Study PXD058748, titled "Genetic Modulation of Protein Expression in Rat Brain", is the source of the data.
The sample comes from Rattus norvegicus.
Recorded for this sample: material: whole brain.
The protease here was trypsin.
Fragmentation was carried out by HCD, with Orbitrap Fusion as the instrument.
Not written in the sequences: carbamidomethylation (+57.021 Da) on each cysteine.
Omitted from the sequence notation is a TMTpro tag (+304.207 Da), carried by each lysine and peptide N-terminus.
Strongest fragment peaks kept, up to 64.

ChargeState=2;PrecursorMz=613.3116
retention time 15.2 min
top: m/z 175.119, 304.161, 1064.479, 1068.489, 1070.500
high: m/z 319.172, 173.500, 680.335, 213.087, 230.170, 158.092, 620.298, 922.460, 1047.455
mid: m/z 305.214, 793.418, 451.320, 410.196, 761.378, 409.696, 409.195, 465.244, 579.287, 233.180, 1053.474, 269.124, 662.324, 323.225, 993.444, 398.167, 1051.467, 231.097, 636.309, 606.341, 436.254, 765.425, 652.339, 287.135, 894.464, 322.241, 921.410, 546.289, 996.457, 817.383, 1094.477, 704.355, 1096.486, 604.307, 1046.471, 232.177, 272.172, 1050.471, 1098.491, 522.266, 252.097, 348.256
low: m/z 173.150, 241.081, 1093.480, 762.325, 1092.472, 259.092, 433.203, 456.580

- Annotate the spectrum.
  158.092 is y1-NH3+, 175.119 is y1+, 287.135 is y2-NH3+, 304.161 is y2+, 305.214 is cleaved tag, 433.203 is y3+, 465.244 is b1+, 522.266 is b2+, 546.289 is y4+, 579.287 is b3+, 604.307 is precursor-H2O++, 652.339 is a4+, 662.324 is b4-H2O+, 680.335 is b4+, 704.355 is y6+, 761.378 is y7+, 765.425 is a5+, 793.418 is b5+, 894.464 is a6+, 922.460 is b6+

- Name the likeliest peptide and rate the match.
  CGGTLEER
P(correct): 0.99

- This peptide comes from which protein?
  Splicing factor 3a, subunit 3 (Sf3a3, Q4KLI7), residues 274 to 281 (not unique: other genes encoding it, 1).

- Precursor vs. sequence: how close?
  With a calculated m/z of 613.3119, the error comes to -0.6 ppm.

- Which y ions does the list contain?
  y1, y2, y3, y4, y6 and y7.

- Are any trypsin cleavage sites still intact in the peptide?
  None were missed.